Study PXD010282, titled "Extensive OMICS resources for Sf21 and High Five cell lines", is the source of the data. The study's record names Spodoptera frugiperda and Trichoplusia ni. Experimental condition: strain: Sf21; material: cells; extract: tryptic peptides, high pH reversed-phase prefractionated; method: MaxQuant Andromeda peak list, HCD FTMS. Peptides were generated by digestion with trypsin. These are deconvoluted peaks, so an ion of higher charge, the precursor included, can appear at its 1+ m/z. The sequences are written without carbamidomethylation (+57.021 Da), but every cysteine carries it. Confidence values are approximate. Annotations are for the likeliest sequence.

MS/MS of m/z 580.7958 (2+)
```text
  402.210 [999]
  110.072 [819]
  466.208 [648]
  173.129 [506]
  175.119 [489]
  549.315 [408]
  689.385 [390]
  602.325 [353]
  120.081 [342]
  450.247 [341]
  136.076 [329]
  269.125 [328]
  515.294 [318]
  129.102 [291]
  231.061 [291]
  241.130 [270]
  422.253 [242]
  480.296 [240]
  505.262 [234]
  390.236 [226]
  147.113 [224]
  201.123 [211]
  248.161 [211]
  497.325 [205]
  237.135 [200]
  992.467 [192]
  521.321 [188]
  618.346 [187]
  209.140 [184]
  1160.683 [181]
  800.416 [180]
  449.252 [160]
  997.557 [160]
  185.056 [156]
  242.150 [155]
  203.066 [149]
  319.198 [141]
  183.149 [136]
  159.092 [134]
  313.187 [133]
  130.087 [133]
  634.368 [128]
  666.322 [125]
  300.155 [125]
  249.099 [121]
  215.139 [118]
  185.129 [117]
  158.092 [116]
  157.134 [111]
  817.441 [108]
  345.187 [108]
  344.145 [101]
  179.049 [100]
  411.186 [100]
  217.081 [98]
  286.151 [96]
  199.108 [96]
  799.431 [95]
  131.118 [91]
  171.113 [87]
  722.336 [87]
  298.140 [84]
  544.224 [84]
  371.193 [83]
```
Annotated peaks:
m/z 147.113: y1 +K
m/z 248.161: y2 +T
m/z 319.198: y3 +A
m/z 390.236: y4 +A
m/z 505.262: y5 +D
m/z 618.346: y6 +I
m/z 689.385: y7 +A
m/z 817.441: y8 +Q
m/z 231.061: b2 +DD
m/z 344.145: b3 +L
m/z 129.102: y1-H2O
m/z 130.087: y1-NH3
m/z 799.431: y8-H2O
m/z 800.416: y8-NH3
m/z 203.066: a2
Top hit: DDLQAIDAATK, probability 99%
PTMs: none; Chemical formula: C48H81N13O20; Intensity explained: 21%; Cleavages seen: 9 of 10; Measured neutral mass: 1159.577 Da; Residues whose order the peaks leave open: none